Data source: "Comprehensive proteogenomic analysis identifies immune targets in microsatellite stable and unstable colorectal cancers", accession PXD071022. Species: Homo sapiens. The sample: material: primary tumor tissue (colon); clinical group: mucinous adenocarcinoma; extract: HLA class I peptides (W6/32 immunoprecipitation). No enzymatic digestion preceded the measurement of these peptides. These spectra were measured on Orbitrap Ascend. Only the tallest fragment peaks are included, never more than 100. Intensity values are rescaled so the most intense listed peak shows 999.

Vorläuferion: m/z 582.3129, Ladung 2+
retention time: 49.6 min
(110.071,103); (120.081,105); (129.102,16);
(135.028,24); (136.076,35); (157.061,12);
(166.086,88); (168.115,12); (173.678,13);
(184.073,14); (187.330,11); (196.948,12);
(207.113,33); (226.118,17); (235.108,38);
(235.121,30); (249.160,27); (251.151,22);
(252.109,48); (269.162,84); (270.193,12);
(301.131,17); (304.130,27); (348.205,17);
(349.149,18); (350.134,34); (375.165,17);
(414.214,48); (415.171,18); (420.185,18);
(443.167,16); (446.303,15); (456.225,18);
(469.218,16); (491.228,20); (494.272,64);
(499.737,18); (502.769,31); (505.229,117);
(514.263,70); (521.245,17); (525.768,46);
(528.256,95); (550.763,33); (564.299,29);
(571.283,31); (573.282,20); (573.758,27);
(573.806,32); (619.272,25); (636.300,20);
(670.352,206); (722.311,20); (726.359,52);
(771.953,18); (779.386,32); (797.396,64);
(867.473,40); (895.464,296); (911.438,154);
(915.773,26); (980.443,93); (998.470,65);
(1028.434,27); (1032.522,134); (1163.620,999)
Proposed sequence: RIEDGVPQHL
Confidence: confident, 99%
Mods: none; Elemental formula: C50H82N16O16; Calculated monoisotopic mass: 1162.6095 Da; Mass error: +1.5 ppm; Explained intensity: 52%; From protein: Collagen alpha-3(VI) chain (COL6A3, P12111)
Peak identities: 1163.62 precursor, 895.46 b8, 670.35 b6, 1032.52 b9, 110.07 imm H, 269.16 y2, 514.26 b4, 494.27 y4, 867.47 a8, 571.28 b5, 251.15 y2-H2O, 270.19 b2
Probably mixed in: IYHNPTANSF (2+, m/z 582.28): 166.09 y1, 414.21 b3, 528.26 b4, 636.30 y6, 726.36 b6, 797.40 b7, 911.44 b8, 998.47 b9